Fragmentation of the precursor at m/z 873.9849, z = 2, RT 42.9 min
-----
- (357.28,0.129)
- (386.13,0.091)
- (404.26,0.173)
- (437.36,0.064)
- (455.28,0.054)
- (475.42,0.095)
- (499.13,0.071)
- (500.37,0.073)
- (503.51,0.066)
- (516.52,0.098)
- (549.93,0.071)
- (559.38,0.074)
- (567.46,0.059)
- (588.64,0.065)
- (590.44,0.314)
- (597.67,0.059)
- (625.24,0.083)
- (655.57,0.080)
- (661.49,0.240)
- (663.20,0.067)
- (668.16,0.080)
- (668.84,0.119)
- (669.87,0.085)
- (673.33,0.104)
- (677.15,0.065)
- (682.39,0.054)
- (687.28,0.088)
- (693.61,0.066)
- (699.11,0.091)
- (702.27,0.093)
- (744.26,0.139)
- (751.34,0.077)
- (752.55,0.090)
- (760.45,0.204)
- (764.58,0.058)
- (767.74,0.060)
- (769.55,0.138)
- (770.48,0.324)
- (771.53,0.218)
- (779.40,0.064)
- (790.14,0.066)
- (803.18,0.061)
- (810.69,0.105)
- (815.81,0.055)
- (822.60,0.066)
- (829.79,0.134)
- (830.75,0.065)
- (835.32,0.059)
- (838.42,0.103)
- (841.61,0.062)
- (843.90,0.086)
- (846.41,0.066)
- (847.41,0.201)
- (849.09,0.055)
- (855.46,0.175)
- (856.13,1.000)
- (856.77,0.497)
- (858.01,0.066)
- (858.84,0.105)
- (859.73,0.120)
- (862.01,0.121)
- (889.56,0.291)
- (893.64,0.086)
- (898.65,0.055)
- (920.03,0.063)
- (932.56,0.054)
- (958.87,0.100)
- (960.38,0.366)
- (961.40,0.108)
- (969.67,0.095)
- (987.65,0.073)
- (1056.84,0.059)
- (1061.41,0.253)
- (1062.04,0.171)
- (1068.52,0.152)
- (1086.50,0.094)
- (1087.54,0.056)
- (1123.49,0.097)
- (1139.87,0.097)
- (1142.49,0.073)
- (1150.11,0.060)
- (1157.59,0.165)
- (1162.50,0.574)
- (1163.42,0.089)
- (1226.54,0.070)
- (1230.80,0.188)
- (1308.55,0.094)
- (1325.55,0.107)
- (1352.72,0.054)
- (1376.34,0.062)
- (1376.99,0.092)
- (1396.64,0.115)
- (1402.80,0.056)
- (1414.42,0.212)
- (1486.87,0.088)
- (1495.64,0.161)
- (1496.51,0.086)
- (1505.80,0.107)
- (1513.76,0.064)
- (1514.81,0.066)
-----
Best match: QLETLTTAEVASVAVSK
Posterior probability: 99%
Elemental formula: C75H131N19O28 | Bond coverage: 12 of 16 | Peptide ends: one end was not made by the enzyme
Peak annotations: 1162.50 [y12]; 960.38 [y10]; 770.48 [b7-NH3]; 590.44 [y6]; 889.56 [y9]; 1061.41 [y11]; 661.49 [y7]; 760.45 [y8]; 404.26 [y4]; 1157.59 [b11]; 1068.52 [b10-H2O]; 769.55 [b7-H2O]; 1396.64 [b14-H2O]; 961.40 [y10+i]; 1505.80 [y15]; 1325.55 [b13-H2O]; 1086.50 [b10]; 1376.99 [y14]; 1163.42 [y12+i]; 987.65 [b9]; 1226.54 [b12-H2O]; 503.51 [y5]; 1514.81 [b15+i]; 1513.76 [b15]; 567.46 [b5-H2O]; 1087.54 [b10+i]; 455.28 [b4-NH3]

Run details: Experimental condition: organism: Thraustochytrium sp; strain: ATCC 26185; material: cells; treatment: NaCl 0 g/L. Proteolytic enzyme: trypsin. Fragmentation | CID. Fragment tolerance: 0.5 m/z.